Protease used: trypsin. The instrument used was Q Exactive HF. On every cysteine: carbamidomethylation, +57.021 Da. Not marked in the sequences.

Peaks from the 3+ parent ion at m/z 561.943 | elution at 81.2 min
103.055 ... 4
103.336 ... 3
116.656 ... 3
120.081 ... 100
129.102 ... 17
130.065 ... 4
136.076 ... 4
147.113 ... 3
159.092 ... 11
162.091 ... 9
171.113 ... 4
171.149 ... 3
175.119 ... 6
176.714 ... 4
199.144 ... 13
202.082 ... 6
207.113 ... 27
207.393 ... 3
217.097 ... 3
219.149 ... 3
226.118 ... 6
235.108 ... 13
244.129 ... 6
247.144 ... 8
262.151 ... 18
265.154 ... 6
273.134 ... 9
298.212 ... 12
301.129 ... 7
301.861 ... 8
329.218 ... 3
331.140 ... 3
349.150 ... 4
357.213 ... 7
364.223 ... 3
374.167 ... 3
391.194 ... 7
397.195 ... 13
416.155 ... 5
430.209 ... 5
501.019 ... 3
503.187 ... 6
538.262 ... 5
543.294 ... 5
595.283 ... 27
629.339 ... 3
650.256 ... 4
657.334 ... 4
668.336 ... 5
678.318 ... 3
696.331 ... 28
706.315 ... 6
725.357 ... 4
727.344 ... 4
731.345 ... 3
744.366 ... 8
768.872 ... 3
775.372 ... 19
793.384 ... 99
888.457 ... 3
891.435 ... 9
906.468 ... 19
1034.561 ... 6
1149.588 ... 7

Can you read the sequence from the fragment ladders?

The uncharged mass of the precursor at m/z 561.943 (3+) is 1682.807 Da.

The y-ion series, read from the C-terminus, with a start of 19.018 (water plus a proton):
y1 175.119: +156.101 = R
y2 262.151: +87.032 = S
y3 391.194: +129.043 = E
y4 538.262: +147.068 = F
y5 595.283: +57.021 = G
y6 696.331: +101.048 = T
y7 793.384: +97.053 = P
y8 906.468: +113.084 = L/I
y9 1034.561: +128.093 = K
y10 1149.588: +115.027 = possibly D
Last y ion to MH+: 534.23 = an unassigned stretch

The b series is read from the N-terminus and starts from a proton (1.007):
b2 235.108: +234.101 = a gap consistent with A + Y, or F + S, or H + P
b3 349.150: +114.042 = N
b5 650.256: +301.106 = a gap consistent with D + W
b7 891.435: +241.179 = a gap consistent with K + L/I

From b 349.150, y 1149.588 and the neutral mass: 186.08 = W

Combined: {234.101}NW{115.027}KLPTGFESR. These steps give only the mass of each gap. Each L may be isoleucine.

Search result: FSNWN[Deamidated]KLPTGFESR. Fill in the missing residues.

FS accounts for the 234.101 gap (calc. 234.100).
N[Deamidated] accounts for the 115.027 gap (calc. 115.027).
Peptide mass: 1682.805 Da (calculated).

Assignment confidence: firm, 99%
Ions assigned: 120.08 (Imm-F); 159.09 (Imm-W); 175.12 (y1); 202.08 (int SN); 207.11 (a2); 217.10 (b2-H2O); 235.11 (b2); 244.13 (int N[Deamidated]K); 262.15 (y2); 273.13 (int NW-CO); 301.13 (int NW); 331.14 (b3-H2O); 349.15 (b3); 357.21 (int N[Deamidated]KL); 374.17 (y3-NH3); 391.19 (y3); 397.20 (y7++); 416.16 (int NWN[Deamidated]); 430.21 (int WN[Deamidated]K); 503.19 (int SNWN[Deamidated]); 538.26 (y4); 543.29 (int WN[Deamidated]KL); 595.28 (y5); 650.26 (b5); 668.34 (y11++); 678.32 (y6-H2O); 696.33 (y6); 725.36 (y12++); 768.87 (y13++); 775.37 (y7-H2O); 793.38 (y7); 888.46 (y8-H2O); 891.44 (b7); 906.47 (y8); 1034.56 (y9); 1149.59 (y10)